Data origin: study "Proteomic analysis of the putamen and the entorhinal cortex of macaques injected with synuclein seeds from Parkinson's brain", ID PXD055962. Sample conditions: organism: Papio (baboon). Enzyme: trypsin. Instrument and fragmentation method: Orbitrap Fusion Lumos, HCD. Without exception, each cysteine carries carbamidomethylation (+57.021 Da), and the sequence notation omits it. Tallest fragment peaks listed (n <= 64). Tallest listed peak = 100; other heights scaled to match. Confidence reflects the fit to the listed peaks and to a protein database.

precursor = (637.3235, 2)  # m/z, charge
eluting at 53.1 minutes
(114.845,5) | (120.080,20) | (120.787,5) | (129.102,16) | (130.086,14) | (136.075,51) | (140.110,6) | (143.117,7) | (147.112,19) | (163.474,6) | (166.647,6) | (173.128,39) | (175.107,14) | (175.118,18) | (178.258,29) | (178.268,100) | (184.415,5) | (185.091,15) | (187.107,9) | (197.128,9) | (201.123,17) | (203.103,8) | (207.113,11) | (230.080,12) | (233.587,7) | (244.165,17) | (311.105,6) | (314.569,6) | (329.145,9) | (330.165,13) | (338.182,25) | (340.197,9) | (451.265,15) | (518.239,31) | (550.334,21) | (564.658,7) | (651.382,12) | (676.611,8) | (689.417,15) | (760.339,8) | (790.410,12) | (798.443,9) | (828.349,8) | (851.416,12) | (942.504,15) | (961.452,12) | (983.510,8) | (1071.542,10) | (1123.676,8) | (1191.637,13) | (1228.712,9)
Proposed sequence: TTESGFTPLHIA
Reliability: confident
Alternatives: nothing close
Theoretical neutral mass: 1272.6350 Da
Mass error: -2.0 ppm
Share of listed intensity explained: 17%
Bonds covered: 6 of 11
Specificity: one end was not made by the enzyme
Residues whose order the peaks leave open: S4-G5, P8-L9, H10-A12
Assignments:
(114.845,5) ? | (120.080,20) imm. F | (120.787,5) ? | (129.102,16) ? | (130.086,14) ? | (136.075,51) ? | (140.110,6) ? | (143.117,7) ? | (147.112,19) ? | (163.474,6) ? | (166.647,6) ? | (173.128,39) ? | (175.107,14) a2 | (175.118,18) ? | (178.258,29) ? | (178.268,100) ? | (184.415,5) ? | (185.091,15) b2-H2O | (187.107,9) ? | (197.128,9) ? | (201.123,17) ? | (203.103,8) b2 | (207.113,11) ? | (230.080,12) ? | (233.587,7) ? | (244.165,17) ? | (311.105,6) ? | (314.569,6) ? | (329.145,9) ? | (330.165,13) ? | (338.182,25) ? | (340.197,9) y3 | (451.265,15) ? | (518.239,31) ? | (550.334,21) y5 | (564.658,7) ? | (651.382,12) y6 | (676.611,8) ? | (689.417,15) ? | (760.339,8) ? | (790.410,12) ? | (798.443,9) y7 | (828.349,8) ? | (851.416,12) ? | (942.504,15) y9 | (961.452,12) ? | (983.510,8) ? | (1071.542,10) y10 | (1123.676,8) ? | (1191.637,13) ? | (1228.712,9) ?